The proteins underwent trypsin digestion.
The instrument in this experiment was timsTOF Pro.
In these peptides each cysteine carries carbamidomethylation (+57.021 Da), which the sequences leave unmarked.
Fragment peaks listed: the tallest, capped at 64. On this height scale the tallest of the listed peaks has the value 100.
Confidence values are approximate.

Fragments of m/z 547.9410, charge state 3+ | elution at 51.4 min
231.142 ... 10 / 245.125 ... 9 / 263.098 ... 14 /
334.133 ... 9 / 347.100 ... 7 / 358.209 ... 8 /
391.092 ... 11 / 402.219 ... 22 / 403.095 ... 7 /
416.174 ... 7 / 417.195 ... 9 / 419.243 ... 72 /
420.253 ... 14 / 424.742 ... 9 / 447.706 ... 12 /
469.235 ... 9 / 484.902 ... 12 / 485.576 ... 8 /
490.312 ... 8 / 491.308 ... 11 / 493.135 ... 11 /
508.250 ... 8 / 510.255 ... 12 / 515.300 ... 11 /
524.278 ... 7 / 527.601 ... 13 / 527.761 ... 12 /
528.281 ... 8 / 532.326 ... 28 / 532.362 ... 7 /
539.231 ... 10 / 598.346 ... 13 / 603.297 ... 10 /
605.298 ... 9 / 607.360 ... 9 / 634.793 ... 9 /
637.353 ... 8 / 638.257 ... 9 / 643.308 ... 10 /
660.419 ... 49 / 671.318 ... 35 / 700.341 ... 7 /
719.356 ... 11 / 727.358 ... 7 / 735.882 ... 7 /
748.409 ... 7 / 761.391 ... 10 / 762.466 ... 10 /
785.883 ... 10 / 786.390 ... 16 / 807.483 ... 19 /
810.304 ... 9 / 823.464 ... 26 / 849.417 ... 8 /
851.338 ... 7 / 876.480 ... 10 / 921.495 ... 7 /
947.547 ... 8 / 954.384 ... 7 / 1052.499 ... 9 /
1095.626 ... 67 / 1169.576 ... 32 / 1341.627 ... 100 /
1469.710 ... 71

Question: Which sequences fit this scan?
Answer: ATKGDDCSFKLPFR
Certainty: very strong, 99%
Not ruled out: none in contention

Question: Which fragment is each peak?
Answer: b4 at 358.209; int. DDC at 391.092; y3-NH3 at 402.219; y3 at 419.243; y4-NH3 at 515.300; y4 at 532.326; y5 at 660.419; y11^2 at 671.318; y13^2 at 785.883; y13^2 13C at 786.390; y6 at 807.483; y9 at 1169.576; y11 at 1341.627; y12 at 1469.710

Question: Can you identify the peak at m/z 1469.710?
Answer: At m/z 1469.710 the ion is y12, which denotes the last 12 residues (KGDDCSFKLPFR), charge 1+.

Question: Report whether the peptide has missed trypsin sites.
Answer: 2 skipped, after K3 and K10.

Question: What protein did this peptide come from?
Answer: Putative protease (SAMN05444388_10896, A0A1M5RCL1), residues 387 to 400; number of other genes with the same peptide: 1.